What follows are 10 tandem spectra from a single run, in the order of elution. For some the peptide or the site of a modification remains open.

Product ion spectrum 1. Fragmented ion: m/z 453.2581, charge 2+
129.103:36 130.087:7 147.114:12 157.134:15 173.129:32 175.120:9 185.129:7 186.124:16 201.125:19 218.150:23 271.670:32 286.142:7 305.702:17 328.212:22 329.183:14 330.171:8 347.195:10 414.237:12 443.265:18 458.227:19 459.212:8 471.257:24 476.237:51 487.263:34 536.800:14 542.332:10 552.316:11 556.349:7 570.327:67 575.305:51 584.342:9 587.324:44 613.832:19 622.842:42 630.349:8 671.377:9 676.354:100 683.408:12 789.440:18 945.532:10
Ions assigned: -
Possible sequences: no reliable match
Part of the spectrum fits: VGKEGVITVEEAK, 3+, precursor 453.59. Ions: y(1) 147.114, y(2) 218.150, y(3) 347.195, b(4) 414.237, b(5) 471.257, y(4) 476.237, b(6) 570.327, y(5) 575.305, y(6) 676.354, b(7) 683.408, y(7) 789.440

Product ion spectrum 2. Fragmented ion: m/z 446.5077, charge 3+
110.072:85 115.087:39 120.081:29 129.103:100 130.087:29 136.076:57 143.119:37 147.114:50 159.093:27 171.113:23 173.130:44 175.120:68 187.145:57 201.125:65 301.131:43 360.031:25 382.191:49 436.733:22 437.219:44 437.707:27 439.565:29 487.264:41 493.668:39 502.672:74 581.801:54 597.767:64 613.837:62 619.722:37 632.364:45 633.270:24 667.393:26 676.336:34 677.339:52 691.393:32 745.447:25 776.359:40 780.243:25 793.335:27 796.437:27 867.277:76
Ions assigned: -
Possible sequences: unknown

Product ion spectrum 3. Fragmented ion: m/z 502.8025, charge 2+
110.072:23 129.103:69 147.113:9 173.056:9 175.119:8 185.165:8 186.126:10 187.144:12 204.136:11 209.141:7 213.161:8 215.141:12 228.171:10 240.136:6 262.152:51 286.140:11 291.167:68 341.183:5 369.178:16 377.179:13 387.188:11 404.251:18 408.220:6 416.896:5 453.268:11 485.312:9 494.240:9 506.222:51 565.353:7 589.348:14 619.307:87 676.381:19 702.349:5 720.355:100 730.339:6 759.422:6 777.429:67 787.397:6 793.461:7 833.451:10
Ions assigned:
175.119	y(1)
589.348	y(5)
676.381	y(6)
777.429	y(7)
453.268	y(8)^2
228.171	b(2)
759.422	y(7)-H2O
Possible sequences: {"VKTSPLFGR": 0.95}
Modified residues: none; Backbone bonds with an ion: 5 of 8
Likely also present: GDLTLEDSR, 2+, precursor 503.25. Ions: b(2) 173.056, y(2) 262.152, b(3) 286.140, y(3) 377.179, b(4) 387.188, y(4) 506.222, y(5) 619.307, y(6) 720.355

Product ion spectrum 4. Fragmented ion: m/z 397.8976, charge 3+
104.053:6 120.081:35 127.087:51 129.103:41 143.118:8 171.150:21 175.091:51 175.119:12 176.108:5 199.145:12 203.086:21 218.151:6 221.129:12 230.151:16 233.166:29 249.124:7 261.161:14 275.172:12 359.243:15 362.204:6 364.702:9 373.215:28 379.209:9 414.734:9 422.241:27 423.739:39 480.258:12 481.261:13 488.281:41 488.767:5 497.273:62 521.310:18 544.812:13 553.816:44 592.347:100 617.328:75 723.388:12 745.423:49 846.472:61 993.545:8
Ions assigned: -
Possible sequences: unidentified

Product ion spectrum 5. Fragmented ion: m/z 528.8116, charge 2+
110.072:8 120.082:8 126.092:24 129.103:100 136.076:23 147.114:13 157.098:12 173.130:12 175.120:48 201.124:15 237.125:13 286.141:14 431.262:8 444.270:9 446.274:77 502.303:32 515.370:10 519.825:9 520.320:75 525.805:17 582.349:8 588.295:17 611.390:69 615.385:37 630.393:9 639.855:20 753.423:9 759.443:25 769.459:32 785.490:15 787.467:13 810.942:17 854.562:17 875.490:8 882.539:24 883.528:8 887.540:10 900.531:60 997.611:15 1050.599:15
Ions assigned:
147.114	y(1)
431.262	y(4)
502.303	y(5)
615.385	y(6)
785.490	y(7)
157.098	b(2)
129.103	a(2)
126.092	immonium K(ac)-NH3
Possible sequences: {"GVDK(+42.01)LANAVK": 0.99}
Modified residues: acetylation on K4; Backbone bonds with an ion: 6 of 9
Likely also present: VTYKDAGVDIYKEDKVIR, 4+, precursor 528.79. Ions: y(1) 175.120, b(2) 201.124, y(4) 515.370, y(5) 630.393, y(6) 759.443, y(7) 887.540, y(8) 1050.599

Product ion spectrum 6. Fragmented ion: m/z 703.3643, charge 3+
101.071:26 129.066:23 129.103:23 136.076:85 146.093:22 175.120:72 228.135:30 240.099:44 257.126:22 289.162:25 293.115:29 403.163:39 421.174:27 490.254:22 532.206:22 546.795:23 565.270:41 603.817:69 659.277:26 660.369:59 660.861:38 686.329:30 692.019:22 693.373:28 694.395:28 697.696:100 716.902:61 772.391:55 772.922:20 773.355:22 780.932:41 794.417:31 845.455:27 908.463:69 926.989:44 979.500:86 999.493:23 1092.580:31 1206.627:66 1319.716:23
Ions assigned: -
Possible sequences: no reliable match

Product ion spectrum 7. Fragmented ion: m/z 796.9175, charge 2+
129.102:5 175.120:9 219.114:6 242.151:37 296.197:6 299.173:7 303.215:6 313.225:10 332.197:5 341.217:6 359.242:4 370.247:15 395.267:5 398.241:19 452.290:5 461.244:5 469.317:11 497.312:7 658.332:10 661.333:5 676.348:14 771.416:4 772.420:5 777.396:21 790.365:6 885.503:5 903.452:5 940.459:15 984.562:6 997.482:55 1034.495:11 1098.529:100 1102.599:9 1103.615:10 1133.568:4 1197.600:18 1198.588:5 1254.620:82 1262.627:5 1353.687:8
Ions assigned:
175.120	y(1)
658.332	y(8)
771.416	y(9)
Possible sequences: {"MTYDVVILGAGPGGSR": 0.40, "LAGPGHVEVVDGEGTR": 0.15}
More than one sequence is compatible with the scan.

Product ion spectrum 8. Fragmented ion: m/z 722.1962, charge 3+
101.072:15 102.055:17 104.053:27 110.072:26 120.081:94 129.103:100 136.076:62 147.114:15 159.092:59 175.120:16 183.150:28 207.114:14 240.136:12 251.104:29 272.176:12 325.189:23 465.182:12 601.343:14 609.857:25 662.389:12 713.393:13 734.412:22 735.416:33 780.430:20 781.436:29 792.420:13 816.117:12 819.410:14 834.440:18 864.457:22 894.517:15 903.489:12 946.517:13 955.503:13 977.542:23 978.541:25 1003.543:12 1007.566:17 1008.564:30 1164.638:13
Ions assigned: -
Possible sequences: no confident match

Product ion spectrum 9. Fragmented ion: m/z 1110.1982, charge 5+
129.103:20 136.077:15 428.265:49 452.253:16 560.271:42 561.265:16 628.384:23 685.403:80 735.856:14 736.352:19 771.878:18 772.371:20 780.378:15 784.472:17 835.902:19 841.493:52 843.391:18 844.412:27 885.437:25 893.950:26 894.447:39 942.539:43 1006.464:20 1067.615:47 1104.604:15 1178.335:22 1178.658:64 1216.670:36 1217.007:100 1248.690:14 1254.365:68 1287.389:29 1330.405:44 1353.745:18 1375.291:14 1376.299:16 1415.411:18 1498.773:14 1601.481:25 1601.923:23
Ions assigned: -
Possible sequences: none found

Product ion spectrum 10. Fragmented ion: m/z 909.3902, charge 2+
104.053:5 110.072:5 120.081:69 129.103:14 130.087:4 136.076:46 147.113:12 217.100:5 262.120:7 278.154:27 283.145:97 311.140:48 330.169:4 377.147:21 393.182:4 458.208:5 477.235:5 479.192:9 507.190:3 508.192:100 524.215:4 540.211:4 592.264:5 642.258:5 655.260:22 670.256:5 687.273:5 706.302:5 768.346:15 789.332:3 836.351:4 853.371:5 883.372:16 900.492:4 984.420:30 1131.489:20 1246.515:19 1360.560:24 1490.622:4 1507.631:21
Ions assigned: -
Possible sequences: unidentified

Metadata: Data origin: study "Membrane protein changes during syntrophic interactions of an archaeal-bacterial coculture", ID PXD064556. The study's record names Nitratidesulfovibrio vulgaris str. Hildenborough and Methanococcus maripaludis S2. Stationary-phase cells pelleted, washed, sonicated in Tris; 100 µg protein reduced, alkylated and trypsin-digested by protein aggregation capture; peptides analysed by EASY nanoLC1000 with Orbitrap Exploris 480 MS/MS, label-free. Conditions of this sample: material: whole cells; medium: CCMA medium, anaerobic, 37 °C; time: stationary phase. Enzyme: trypsin. Mass spectrometer Orbitrap Exploris 480, fragmentation HCD.